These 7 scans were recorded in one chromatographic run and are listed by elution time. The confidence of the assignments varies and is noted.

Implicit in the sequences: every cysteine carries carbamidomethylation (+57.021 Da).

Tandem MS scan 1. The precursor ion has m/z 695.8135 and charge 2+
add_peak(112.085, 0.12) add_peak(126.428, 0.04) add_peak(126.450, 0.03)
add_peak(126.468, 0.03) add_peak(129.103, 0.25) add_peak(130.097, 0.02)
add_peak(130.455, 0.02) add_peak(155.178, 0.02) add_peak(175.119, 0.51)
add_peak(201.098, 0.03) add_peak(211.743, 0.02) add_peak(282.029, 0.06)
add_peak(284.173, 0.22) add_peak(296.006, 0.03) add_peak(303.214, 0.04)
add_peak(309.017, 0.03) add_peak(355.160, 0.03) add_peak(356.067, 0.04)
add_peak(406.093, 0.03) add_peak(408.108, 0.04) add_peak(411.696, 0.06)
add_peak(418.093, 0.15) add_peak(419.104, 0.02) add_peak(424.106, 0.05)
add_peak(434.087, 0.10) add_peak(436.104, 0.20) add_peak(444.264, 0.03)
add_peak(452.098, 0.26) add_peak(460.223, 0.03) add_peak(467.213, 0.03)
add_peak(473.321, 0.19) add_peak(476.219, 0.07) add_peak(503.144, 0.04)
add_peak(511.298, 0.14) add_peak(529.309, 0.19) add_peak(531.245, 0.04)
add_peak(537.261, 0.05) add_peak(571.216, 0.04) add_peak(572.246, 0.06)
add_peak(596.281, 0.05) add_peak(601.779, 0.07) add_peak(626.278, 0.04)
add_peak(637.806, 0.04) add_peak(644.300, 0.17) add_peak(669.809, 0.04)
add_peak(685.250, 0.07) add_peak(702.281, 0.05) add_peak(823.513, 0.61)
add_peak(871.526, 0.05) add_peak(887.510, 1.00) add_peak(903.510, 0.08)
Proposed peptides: no reliable match

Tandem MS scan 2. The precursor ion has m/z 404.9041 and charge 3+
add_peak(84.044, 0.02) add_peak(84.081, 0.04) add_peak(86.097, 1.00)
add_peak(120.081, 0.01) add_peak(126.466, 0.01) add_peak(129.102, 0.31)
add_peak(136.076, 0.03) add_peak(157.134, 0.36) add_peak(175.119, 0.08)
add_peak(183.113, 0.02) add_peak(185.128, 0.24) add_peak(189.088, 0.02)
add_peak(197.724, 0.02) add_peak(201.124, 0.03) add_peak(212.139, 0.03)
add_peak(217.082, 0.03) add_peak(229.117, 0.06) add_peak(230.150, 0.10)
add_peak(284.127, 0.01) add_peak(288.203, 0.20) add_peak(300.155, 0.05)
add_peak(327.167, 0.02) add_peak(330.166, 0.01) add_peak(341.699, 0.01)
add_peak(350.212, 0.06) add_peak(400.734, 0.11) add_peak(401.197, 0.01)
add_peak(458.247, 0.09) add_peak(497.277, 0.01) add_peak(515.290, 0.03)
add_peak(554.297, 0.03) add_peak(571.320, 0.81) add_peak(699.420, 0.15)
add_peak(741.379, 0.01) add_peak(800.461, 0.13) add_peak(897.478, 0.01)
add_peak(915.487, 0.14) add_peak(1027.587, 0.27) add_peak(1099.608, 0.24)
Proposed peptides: not identified

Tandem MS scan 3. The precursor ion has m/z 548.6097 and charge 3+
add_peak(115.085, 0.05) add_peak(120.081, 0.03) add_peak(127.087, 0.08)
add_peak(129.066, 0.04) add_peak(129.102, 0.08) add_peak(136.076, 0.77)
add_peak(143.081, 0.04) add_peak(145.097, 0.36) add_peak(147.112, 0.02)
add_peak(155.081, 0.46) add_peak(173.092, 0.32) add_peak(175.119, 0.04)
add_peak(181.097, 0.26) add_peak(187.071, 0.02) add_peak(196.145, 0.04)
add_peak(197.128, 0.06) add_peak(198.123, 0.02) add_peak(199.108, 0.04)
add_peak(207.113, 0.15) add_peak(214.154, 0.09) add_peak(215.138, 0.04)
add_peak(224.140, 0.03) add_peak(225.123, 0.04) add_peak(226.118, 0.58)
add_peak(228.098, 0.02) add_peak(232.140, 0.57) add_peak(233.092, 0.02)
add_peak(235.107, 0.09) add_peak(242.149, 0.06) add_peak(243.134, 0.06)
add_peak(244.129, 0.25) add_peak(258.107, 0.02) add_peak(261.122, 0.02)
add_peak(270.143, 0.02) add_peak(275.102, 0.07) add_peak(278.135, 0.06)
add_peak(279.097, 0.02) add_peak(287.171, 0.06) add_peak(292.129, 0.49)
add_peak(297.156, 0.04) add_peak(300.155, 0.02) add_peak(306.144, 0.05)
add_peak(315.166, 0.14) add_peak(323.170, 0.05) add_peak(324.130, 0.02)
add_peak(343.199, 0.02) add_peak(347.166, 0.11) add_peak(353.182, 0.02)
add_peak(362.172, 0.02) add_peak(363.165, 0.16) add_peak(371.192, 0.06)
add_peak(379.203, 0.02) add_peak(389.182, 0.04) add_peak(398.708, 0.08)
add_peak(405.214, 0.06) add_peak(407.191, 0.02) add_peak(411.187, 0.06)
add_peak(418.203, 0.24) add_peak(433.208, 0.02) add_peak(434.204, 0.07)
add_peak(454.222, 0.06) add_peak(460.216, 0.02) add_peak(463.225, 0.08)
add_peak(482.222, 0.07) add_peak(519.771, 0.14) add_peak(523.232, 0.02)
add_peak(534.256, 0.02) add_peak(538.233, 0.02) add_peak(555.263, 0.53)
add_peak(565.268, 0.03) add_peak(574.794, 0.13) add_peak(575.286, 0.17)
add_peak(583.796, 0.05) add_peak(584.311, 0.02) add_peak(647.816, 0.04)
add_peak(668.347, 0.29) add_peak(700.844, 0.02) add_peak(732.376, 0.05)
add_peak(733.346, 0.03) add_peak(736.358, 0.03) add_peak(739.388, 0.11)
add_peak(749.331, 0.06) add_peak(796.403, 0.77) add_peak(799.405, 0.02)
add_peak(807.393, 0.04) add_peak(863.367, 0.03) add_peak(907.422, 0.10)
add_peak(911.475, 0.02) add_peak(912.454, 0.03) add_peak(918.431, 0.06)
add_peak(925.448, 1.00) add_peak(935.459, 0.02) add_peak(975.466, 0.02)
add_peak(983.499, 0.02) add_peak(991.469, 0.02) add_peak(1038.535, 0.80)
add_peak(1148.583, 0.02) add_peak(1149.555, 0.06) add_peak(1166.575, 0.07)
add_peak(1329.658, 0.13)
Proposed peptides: unidentified

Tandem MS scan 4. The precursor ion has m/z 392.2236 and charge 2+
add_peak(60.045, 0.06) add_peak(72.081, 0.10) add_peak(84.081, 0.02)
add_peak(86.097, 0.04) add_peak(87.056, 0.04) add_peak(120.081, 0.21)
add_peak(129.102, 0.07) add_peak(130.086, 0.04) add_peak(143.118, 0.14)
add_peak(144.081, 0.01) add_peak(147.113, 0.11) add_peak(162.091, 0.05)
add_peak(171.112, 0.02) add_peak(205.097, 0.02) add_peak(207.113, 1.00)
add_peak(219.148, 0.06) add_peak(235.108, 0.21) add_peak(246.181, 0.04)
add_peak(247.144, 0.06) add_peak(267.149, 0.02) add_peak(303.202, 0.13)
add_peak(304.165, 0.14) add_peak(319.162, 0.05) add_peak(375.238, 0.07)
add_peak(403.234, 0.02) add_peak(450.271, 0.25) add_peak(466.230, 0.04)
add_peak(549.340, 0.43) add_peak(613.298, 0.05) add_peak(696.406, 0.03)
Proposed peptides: not identified

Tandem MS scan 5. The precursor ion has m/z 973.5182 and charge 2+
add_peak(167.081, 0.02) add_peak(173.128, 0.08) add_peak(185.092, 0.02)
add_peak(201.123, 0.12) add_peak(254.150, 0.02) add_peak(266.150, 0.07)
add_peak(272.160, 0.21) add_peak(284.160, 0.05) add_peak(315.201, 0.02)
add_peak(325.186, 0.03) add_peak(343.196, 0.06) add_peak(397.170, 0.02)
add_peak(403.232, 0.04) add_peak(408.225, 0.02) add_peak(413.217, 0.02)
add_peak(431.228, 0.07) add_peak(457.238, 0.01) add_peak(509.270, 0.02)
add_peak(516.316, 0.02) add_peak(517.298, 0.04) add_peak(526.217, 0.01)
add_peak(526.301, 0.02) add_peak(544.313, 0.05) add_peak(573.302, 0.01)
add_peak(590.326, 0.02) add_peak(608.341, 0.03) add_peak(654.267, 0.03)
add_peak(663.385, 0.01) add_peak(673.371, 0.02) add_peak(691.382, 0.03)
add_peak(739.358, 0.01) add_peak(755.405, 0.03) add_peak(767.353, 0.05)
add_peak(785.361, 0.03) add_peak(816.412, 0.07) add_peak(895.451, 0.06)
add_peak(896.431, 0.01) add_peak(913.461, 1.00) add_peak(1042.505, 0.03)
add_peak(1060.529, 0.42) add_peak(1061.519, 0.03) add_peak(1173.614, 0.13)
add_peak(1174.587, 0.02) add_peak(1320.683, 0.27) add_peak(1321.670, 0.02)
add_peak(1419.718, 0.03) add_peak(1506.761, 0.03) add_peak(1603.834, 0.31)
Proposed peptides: no peptide assigned

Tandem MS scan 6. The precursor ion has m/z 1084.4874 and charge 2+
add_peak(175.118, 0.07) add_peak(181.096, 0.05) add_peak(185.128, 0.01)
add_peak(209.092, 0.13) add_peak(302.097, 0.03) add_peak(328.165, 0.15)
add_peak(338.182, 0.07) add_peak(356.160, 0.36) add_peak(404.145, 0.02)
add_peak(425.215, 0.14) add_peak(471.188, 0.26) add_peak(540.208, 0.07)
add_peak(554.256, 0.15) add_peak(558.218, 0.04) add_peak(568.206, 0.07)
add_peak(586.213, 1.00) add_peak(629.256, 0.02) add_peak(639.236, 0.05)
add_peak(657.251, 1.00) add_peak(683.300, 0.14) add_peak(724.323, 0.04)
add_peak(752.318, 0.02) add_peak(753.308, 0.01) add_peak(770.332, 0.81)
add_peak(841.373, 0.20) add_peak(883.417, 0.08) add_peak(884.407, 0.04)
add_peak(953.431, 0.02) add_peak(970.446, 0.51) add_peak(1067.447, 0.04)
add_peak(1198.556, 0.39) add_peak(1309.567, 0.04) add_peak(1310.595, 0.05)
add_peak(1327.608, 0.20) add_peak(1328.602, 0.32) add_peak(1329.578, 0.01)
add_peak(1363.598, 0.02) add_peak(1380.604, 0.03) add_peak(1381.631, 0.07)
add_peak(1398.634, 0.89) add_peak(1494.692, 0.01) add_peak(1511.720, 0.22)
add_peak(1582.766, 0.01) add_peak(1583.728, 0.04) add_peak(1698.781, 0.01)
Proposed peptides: unknown

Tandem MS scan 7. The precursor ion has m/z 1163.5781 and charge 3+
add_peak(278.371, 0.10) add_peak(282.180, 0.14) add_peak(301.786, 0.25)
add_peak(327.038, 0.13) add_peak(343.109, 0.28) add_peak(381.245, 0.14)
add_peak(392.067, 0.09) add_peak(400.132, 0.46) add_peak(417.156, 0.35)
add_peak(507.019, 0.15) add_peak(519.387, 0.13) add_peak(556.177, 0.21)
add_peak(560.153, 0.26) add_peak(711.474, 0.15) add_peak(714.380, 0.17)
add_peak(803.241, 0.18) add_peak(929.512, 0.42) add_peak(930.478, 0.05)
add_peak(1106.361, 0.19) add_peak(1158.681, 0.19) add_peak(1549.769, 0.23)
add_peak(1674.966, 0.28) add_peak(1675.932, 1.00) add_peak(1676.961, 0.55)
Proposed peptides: no peptide assigned

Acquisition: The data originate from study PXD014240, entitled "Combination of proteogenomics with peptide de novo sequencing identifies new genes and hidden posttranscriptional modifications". The sample was sourced from Sordaria macrospora. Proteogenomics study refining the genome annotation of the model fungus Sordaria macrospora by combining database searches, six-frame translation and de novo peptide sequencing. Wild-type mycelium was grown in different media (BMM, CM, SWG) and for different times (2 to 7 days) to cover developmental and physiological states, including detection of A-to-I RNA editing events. Recorded for this sample: strain: R19027 (wild type); genotype: wild type; genome: PRJNA391581; material: mycelium; time: 7 days; medium: BMM liquid medium; method: trypsin digestion, pH 8. Cleavage enzyme: trypsin.